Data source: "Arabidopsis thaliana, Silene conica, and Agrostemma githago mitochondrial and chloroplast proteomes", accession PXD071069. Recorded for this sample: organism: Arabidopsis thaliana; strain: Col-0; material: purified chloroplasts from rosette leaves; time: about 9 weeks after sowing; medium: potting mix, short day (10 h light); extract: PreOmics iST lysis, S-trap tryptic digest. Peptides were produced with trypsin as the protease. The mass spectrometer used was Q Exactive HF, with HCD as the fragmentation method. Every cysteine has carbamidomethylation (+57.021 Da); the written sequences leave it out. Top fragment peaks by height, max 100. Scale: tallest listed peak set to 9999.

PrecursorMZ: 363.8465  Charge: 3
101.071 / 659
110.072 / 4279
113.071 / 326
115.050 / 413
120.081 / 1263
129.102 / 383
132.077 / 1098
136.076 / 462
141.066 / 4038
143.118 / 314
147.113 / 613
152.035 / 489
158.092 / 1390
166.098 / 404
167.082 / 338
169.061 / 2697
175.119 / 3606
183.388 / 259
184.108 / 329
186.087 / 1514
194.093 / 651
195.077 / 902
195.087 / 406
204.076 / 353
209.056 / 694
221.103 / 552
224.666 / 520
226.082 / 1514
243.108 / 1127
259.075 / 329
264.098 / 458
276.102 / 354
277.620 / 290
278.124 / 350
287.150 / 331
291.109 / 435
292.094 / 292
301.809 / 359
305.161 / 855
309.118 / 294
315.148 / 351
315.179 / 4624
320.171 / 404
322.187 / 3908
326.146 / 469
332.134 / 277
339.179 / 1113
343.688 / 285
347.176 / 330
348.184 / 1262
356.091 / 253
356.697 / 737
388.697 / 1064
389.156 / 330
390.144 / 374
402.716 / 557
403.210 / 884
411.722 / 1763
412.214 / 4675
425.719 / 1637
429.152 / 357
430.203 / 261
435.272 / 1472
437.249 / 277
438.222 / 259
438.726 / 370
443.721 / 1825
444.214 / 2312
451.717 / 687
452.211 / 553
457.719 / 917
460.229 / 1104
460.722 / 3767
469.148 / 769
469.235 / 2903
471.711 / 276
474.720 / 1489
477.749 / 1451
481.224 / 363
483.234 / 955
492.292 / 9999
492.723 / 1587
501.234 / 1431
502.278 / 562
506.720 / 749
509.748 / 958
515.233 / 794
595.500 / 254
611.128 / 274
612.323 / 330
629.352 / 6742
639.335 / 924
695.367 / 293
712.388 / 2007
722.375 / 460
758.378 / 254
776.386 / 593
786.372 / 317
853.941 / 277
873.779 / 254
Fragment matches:
175.119: y1
322.187: y2
435.272: y3
492.292: y4
629.352: y5
315.179: y5++
776.386: y6
388.697: y6++
509.748: y8++
186.087: b2
305.161: y2-NH3
612.323: y5-NH3
712.388: y6-CH4SO
356.697: y6-CH4SO++
444.214: y7-NH3++
477.749: y8-CH4SO++
501.234: y8-NH3++
169.061: b2-NH3
291.109: b5-NH3++
158.092: a2
195.087: internal HG
243.108: internal NQ
276.102: internal QM(ox)
390.144: internal NQM(ox)
101.071: immonium Q
110.072: immonium H
120.081: immonium F
Match: ANQM(ox)HGLFR
Estimated probability: 99%
PTMs: oxidation on M4
Molecular formula: C46H72N16O13S
Precursor mass error: -0.8 ppm
Explained intensity: 50%
Bond coverage: 8 of 8
Observed mass: 1088.518 Da
Residues whose order the peaks leave open: none